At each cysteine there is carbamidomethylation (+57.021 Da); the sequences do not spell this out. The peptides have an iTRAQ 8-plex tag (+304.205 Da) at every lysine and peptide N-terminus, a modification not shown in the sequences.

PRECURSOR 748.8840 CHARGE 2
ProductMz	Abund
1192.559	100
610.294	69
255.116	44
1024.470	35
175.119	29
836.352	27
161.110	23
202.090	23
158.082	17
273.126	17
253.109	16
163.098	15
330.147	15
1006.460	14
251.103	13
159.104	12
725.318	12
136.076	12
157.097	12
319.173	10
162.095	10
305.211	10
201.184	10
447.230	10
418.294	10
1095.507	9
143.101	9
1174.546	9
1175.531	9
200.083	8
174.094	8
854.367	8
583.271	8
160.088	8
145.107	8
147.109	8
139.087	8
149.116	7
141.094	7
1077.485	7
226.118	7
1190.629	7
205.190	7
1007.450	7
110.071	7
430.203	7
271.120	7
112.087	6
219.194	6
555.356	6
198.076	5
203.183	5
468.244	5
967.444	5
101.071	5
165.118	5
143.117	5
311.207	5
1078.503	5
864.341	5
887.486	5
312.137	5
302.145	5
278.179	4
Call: PAGLEDYQGSR
Confidence: confident, 99%
PTMs: only the fixed ones
Formula: C57[13C]7H101N18[15N]O22
Calculated mass: 1495.7574 Da
Precursor mass error: -2.6 ppm
Share of listed intensity explained: 36%
From protein: Thioredoxin domain-containing protein (PTTT1_LOCUS926, A0A8J9T430)
Position in protein: 55-65
Peptide ends: one end was not made by the enzyme
Stretches of unproven order: G9-S10
Ions assigned:
175.12,y1 +R
319.17,y3 +GS
447.23,y4 +Q
610.29,y5 +Y
725.32,y6 +D
854.37,y7 +E
967.44,y8 +L
1024.47,y9 +G
1095.51,y10 +A
887.49,b6
302.15,y3-17
430.20,y4-17
836.35,y7-18
1006.46,y9-18
1007.45,y9-17
1077.49,y10-18
101.07,imm. Q
112.09,imm. R-17
136.08,imm. Y
305.21,whole tag

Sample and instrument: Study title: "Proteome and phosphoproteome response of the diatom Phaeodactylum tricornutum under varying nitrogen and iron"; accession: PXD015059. organism=Phaeodactylum tricornutum. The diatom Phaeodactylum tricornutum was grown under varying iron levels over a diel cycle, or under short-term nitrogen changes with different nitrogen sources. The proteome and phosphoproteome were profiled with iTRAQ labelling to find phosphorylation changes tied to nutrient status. Protein cleavage by trypsin. Recorded on LTQ Orbitrap Velos.